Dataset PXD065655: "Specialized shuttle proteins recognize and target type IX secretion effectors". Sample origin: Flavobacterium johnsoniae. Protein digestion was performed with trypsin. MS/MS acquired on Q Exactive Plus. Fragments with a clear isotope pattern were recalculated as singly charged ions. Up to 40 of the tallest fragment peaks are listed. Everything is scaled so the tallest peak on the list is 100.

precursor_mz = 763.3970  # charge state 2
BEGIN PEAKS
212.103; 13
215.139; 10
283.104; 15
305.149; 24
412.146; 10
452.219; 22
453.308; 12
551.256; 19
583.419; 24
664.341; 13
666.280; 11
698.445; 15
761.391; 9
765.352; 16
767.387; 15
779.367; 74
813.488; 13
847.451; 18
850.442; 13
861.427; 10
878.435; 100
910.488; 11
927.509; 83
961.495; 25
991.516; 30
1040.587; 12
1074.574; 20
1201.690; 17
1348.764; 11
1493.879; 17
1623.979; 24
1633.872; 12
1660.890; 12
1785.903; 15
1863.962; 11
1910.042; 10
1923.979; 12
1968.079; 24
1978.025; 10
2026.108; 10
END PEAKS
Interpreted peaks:
ion	m/z
y8	847.451
y9	961.495
y10	1074.574
b2	305.149
b3	452.219
Top candidate: (+27.99)-IYFLNGIEASDKK
ID confidence: 0.35
Observed mass: 1524.779 Da